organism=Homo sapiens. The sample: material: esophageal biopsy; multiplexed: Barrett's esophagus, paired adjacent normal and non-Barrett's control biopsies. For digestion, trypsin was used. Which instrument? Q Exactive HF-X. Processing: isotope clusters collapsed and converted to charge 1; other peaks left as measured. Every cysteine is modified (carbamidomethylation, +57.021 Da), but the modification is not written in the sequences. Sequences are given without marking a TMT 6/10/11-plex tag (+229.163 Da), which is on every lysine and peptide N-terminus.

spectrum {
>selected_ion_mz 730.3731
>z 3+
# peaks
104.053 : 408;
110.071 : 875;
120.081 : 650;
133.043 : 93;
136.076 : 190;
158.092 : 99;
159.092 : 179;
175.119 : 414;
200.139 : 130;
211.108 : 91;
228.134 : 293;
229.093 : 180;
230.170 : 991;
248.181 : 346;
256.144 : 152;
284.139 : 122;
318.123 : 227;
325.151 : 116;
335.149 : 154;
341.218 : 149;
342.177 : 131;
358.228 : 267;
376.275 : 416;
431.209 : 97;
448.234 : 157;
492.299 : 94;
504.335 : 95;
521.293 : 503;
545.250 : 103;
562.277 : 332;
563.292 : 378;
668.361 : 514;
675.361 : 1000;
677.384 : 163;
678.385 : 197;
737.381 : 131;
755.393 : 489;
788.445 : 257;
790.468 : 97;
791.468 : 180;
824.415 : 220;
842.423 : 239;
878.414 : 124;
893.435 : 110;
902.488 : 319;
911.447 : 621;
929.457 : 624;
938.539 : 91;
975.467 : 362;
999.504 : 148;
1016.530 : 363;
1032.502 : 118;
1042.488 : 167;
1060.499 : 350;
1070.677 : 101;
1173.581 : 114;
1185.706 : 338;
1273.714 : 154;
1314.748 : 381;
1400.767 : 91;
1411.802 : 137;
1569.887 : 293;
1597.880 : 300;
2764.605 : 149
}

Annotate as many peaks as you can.
- 175.119: y1
- 335.149: y2
- 448.234: y3
- 562.277: y4
- 675.361: y5
- 788.445: y6
- 902.488: y7
- 1016.530: y8
- 358.228: b1
- 521.293: b2
- 668.361: b3
- 755.393: b4
- 842.423: b5
- 929.457: b6
- 1060.499: b7
- 1173.581: b8
- 158.092: y1-17
- 318.123: y2-17
- 431.209: y3-17
- 545.250: y4-17
- 999.504: y8-17
- 737.381: b4-18
- 824.415: b5-18
- 911.447: b6-18
- 1042.488: b7-18
- 1032.502: a7
- 200.139: int LN-28
- 228.134: int LN
- 229.093: int NN
- 341.218: int NII
- 342.177: int LNN
- 104.053: imm M
- 120.081: imm F
- 133.043: imm C(cam)
- 136.076: imm Y
- 230.170: tag ion

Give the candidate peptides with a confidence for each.
QYFSSSMLNNIINLCR (99%)

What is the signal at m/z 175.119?
Identity of m/z 175.119: y1 - the last residue (R), charge 1+.